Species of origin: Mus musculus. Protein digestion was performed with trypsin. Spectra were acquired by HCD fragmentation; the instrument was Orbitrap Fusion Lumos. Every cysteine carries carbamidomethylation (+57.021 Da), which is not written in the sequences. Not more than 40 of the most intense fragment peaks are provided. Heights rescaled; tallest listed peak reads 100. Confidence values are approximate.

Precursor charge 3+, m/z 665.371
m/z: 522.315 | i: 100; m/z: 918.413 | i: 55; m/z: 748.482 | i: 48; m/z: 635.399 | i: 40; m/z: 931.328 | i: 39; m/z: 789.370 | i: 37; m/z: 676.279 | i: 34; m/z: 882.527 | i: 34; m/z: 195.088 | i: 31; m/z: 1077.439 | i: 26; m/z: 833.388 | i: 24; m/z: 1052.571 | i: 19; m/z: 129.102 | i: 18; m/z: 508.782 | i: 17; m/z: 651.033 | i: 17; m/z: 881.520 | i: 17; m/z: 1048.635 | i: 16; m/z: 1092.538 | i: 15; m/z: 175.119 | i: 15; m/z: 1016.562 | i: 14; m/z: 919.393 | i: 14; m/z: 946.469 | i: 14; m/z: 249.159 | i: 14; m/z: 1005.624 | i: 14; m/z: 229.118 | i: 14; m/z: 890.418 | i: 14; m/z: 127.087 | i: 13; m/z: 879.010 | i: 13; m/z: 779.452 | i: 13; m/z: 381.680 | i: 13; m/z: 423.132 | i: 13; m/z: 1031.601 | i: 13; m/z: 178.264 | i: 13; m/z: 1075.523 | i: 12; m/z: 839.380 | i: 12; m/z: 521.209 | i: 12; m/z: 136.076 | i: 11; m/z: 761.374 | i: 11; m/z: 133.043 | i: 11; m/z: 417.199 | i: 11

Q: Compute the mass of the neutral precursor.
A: 1993.091 Da. Working: subtract the proton mass 1.00728 from the m/z, then multiply by 3.

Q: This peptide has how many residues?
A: 17 amino acid residues.

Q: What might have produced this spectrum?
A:
  GHLENNPALEK(carb)LLPHIR (confidence 90%)

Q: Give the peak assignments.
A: 175.119 y1+ | 522.315 y4+ | 635.399 y5+ | 748.482 y6+ | 1048.635 y8+ | 779.452 y13++ | 195.088 b2+ | 381.680 b7++ | 833.388 b8+ | 417.199 b8++ | 946.469 b9+ | 1075.523 b10+ | 1031.601 y8-NH3+

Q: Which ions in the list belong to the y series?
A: y1, y4, y5, y6, y8 and y13.

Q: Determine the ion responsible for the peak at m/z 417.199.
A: The ion observed at m/z 417.199 is b8++. It represents the first 8 residues (GHLENNPA), charge 2+.

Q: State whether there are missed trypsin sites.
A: Zero.